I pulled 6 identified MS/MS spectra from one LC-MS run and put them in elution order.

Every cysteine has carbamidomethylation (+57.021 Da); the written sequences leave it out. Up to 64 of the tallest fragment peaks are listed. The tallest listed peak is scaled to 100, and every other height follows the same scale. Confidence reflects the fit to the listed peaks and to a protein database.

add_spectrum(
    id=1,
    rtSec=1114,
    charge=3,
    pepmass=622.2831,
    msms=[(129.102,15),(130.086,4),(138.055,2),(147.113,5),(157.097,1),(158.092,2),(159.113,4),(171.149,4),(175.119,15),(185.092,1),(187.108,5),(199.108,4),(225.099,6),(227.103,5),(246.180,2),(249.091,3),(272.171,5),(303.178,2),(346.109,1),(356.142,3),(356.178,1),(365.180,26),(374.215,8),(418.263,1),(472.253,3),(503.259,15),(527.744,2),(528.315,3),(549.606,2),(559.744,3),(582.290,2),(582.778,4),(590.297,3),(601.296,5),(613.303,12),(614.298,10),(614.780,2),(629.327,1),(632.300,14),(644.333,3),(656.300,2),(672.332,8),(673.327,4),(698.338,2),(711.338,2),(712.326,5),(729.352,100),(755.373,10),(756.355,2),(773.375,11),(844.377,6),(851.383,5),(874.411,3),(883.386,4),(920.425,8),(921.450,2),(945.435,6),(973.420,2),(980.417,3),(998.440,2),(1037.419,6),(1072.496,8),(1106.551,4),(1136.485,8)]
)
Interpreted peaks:
- y1+, 175.12
- y2+, 303.18
- y3+, 374.22
- y4+, 503.26
- y5+, 632.30
- y6+, 729.35
- y6++, 365.18
- y7+, 844.38
- y8+, 945.44
- y15++, 883.39
- b2+, 187.11
- b4+, 472.25
- b5+, 601.30
- b6+, 672.33
- b7+, 773.38
- b8+, 920.43
- b10+, 1136.49
- y1-NH3+, 158.09
- y6-H2O+, 711.34
- y6-NH3+, 712.33
- y6-H2O++, 356.18
- y15-CH4SO++, 851.38
- b7-H2O+, 755.37
- b7-NH3+, 756.36
- b10-CH4SO+, 1072.50
- b10-H2O++, 559.74
- a2+, 159.11
- a6+, 644.33
- internal PE-CO, 199.11
- internal PE, 227.10
- internal TM[Oxidation], 249.09
Leading candidate: VSEREATM[Oxidation]TDPEEAQR
Probability: 99%
Other possibilities: none close

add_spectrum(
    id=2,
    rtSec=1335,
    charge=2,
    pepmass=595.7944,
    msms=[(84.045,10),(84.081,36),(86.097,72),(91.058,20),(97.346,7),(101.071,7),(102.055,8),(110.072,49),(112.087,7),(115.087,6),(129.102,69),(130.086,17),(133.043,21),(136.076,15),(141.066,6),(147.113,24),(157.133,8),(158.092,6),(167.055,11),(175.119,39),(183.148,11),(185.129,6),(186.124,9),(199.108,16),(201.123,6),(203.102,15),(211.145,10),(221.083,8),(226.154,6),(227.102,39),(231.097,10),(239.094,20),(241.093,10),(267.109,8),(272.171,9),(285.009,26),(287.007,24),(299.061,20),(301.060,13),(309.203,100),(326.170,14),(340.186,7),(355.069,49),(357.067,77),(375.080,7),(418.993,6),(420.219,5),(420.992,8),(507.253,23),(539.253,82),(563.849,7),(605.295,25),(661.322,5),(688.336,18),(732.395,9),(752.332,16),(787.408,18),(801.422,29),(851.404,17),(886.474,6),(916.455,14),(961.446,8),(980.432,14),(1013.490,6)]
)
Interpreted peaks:
- y1+, 175.12
- y4+, 420.22
- y6+, 605.30
- y7+, 752.33
- y8+, 851.40
- y9+, 980.43
- y10++, 539.25
- b2+, 211.15
- b3+, 340.19
- y1-NH3+, 158.09
- y7-CH4SO+, 688.34
- y8-CH4SO+, 787.41
- y10-CH4SO++, 507.25
- a2+, 183.15
- internal PEV, 326.17
- Imm-E-H2O, 84.05
- Imm-L/I, 86.10
- Imm-Q, 101.07
- Imm-E, 102.06
- Imm-R-NH3, 112.09
Leading candidate: IPEVM[Oxidation]GQSGTR
Probability: 99%
Other possibilities: none close

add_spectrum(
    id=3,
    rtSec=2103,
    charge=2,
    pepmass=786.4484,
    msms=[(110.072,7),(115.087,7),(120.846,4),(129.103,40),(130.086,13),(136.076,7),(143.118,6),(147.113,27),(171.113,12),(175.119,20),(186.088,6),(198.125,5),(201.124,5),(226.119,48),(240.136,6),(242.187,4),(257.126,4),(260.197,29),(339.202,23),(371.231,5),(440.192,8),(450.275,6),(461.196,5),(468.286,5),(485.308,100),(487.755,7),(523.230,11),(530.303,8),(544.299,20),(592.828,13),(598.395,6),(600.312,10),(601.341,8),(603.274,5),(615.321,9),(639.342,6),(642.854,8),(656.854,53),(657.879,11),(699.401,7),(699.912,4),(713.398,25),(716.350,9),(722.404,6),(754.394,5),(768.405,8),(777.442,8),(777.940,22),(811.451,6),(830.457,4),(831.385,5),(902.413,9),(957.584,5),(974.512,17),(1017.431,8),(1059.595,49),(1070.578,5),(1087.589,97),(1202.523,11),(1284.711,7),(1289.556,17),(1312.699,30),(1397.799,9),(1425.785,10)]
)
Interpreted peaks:
- y1+, 147.11
- y2+, 260.20
- y4+, 485.31
- y5+, 598.40
- y8+, 957.58
- y11++, 657.88
- y12++, 722.40
- b5+, 615.32
- b7+, 811.45
- b8+, 974.51
- b8++, 487.76
- b9+, 1087.59
- b9++, 544.30
- b10++, 592.83
- b11+, 1312.70
- b11++, 656.85
- b12+, 1425.79
- b12++, 713.40
- y1-H2O+, 129.10
- y1-NH3+, 130.09
- y2-H2O+, 242.19
- y3-NH3+, 371.23
- y4-NH3+, 468.29
- b2-H2O+, 240.14
- a9+, 1059.60
- a11+, 1284.71
- a12+, 1397.80
- precursor-H2O++, 777.44
- precursor-NH3++, 777.94
- internal PQ-CO, 198.13
- internal PQ, 226.12
- internal IPQ, 339.20
- Imm-Y, 136.08
Leading candidate: KESNRPVYIPQIK
Probability: 99%
Other possibilities: none close

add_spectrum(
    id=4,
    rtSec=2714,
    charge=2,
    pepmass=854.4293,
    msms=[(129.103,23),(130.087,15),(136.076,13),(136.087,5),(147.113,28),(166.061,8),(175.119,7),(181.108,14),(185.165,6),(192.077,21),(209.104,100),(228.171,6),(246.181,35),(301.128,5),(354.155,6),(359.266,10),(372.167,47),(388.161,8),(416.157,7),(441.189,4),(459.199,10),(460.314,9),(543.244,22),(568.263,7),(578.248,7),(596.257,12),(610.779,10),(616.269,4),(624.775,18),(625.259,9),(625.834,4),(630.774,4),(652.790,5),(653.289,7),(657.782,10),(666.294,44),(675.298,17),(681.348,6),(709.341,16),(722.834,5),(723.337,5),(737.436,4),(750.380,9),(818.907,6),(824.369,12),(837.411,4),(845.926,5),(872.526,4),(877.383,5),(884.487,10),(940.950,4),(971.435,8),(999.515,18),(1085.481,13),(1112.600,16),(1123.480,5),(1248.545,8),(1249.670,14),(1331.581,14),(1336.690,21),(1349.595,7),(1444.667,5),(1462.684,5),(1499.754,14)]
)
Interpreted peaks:
- y1+, 147.11
- y2+, 246.18
- y3+, 359.27
- y4+, 460.31
- y7+, 884.49
- y8+, 999.52
- y9+, 1112.60
- y10+, 1249.67
- y11+, 1336.69
- y12+, 1499.75
- y12++, 750.38
- y13++, 818.91
- b2+, 209.10
- b3+, 372.17
- b4+, 459.20
- b5+, 596.26
- b6+, 709.34
- b7+, 824.37
- b8+, 971.44
- b9+, 1085.48
- b9++, 543.24
- b10+, 1248.55
- b10++, 624.78
- b11+, 1349.60
- b11++, 675.30
- b12+, 1462.68
- y1-H2O+, 129.10
- y1-NH3+, 130.09
- y2-H2O+, 228.17
- b3-H2O+, 354.16
- b4-H2O+, 441.19
- b5-H2O+, 578.25
- b11-H2O+, 1331.58
- b11-H2O++, 666.29
- b12-H2O+, 1444.67
- b12-H2O++, 722.83
- a2+, 181.11
- a5+, 568.26
- a6+, 681.35
- internal HY, 301.13
- internal HYS, 388.16
- Imm-Y, 136.08
- b12-H2O++ isotope, 723.34
Leading candidate: AHYSHIDFNYTIVK
Probability: 99%
Other possibilities: none close

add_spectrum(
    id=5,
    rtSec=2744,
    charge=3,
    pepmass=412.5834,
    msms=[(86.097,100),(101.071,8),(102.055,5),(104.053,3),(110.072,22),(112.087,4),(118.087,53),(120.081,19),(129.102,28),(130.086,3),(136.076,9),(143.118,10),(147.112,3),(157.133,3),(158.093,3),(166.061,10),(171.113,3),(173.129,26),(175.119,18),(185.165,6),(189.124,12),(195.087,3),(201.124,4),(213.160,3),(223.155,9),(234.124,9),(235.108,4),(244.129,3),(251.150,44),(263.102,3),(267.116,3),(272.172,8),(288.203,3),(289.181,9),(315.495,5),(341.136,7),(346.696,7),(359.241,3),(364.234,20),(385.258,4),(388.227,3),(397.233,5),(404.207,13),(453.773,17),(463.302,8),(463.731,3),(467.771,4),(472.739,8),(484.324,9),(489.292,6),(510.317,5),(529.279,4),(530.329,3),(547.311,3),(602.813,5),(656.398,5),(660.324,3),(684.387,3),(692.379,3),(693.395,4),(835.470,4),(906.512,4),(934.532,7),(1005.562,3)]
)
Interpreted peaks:
- y1+, 118.09
- y2+, 189.12
- b2+, 251.15
- b3+, 364.23
- b4+, 463.30
- b7+, 835.47
- b8+, 934.53
- b8++, 467.77
- y2-H2O+, 171.11
- a2+, 223.16
- internal IV-CO, 185.17
- internal IV, 213.16
- internal KD, 244.13
- Imm-L/I, 86.10
- Imm-E, 102.06
- Imm-H, 110.07
Leading candidate: LHIVKDEVIAV
Probability: 99%
Other possibilities: none close

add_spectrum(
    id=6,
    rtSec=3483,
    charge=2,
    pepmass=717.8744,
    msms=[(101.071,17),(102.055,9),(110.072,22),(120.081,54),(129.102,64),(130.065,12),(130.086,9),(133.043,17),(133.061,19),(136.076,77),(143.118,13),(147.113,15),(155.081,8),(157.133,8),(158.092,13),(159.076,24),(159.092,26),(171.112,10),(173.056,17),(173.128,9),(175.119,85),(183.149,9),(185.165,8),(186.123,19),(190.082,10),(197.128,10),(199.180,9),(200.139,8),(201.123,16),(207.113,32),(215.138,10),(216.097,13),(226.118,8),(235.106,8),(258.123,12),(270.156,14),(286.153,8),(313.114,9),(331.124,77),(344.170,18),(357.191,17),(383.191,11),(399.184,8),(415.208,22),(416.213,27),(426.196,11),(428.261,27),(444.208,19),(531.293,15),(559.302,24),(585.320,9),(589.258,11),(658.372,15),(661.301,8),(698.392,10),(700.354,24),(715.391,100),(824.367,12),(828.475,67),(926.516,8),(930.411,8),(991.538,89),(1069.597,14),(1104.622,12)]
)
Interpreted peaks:
- y1+, 175.12
- y4+, 428.26
- y5+, 559.30
- y6+, 658.37
- y7+, 715.39
- y8+, 828.48
- y9+, 991.54
- y10+, 1104.62
- b2+, 159.08
- b3+, 216.10
- b4+, 331.12
- b5+, 444.21
- y1-NH3+, 158.09
- b4-H2O+, 313.11
- b5-H2O+, 426.20
- b6-H2O+, 589.26
- a5+, 416.21
- internal LG-CO, 143.12
- internal GP, 155.08
- internal LG, 171.11
- internal GD, 173.06
- internal PV, 197.13
- Imm-Y, 136.08
Leading candidate: TGGDIYLGVMGPVR
Probability: 99%
Other possibilities: none close

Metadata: The sample derives from Moorella thermoacetica ATCC 39073. Peptides were generated by digestion with trypsin. Recorded with HCD fragmentation (instrument: Exactive Plus).